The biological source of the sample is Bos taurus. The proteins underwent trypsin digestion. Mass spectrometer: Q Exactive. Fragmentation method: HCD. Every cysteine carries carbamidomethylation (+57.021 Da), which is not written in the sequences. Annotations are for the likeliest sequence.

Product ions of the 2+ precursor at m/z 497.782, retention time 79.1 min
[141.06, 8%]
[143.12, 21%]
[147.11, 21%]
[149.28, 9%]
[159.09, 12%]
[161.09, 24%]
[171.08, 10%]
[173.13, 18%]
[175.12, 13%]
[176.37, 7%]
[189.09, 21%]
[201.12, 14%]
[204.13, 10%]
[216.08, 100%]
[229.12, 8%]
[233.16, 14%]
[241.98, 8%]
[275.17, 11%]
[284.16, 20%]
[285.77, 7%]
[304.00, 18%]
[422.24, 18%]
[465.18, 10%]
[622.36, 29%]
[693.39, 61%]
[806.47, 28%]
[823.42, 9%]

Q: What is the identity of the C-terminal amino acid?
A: K (lysine).

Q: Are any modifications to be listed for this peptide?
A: Negative.

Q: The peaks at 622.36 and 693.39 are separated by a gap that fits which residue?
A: The separation is 71.03, consistent with alanine (A) at residue mass 71.04.

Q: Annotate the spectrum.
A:
147.11 y1 +K
204.13 y2 +G
275.17 y3 +A
422.24 y4 +F
622.36 y6 +SL
693.39 y7 +A
806.47 y8 +L
189.09 b2 +TS
171.08 b2-H2O
284.16 b3-H2O
161.09 a2
173.13 SL-CO internal
201.12 SL internal

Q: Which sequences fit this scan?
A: TSLASLFAGK (prob. 0.99)

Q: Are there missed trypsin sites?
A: Missed sites: 0.

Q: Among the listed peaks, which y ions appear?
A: y1, y2, y3, y4, y6, y7 and y8.

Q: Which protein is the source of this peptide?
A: GTP-binding protein (REM1, Q29RP3), residues 94 to 103.

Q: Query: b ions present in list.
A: b2.